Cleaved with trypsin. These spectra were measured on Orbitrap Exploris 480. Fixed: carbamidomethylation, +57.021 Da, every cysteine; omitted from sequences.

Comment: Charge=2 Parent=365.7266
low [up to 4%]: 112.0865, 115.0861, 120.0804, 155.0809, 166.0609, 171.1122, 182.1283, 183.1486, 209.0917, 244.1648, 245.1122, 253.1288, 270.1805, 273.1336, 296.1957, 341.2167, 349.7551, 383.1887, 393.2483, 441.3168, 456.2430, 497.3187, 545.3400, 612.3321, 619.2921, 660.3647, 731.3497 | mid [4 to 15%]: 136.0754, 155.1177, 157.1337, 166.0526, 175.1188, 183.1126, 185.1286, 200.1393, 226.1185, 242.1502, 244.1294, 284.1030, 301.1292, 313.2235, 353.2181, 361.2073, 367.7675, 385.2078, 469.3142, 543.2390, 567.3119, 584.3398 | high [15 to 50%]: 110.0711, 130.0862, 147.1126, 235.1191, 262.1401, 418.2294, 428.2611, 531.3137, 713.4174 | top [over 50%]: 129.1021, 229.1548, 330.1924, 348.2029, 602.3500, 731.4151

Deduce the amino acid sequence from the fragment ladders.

The precursor appears at m/z 365.7266 with charge 2+; its neutral mass is 729.439 Da.

y series, read from the C-terminus, starting from water plus a proton (19.018):
y1 147.1126: +128.0948 = K
y2 262.1401: +115.0275 = D
y3 361.2073: +99.0672 = V
y4 418.2294: +57.0221 = G
y5 531.3137: +113.0843 = L/I
y6 602.3500: +71.0363 = A
Mass difference, last y ion to MH+: 128.10 = K

Take a proton (1.007) as the start and read the b series from the N-terminus:
b2 200.1393: +199.1320 = tentatively A + K, order unknown
b3 313.2235: +113.0842 = L/I
b 469.3142: +156.0907 = tentatively R, or G + V, order unknown
b 584.3398: +115.0256 = D
MH+ less water exceeds the last b ion by 128.10, corresponding to K

Matched peptide: KALGVDK. Calculated mass: 729.438 Da. These steps cannot tell L from I.

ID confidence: confident
Peak annotations: 602.3500 y6, 129.1021 y1-H2O, 531.3137 y5, 262.1401 y2, 147.1126 y1, 418.2294 y4, 130.0862 y1-NH3, 584.3398 b6, 183.1126 b2-NH3, 313.2235 b3, 385.2078 internal LGVD, 242.1502 internal ALG, 567.3119 b6-NH3, 361.2073 y3, 469.3142 b5, 244.1294 y2-H2O, 353.2181 b4-NH3, 200.1393 b2, 245.1122 y2-NH3, 341.2167 internal ALGV, 441.3168 a5, 296.1957 b3-NH3, 182.1283 b2-H2O, 270.1805 internal LGV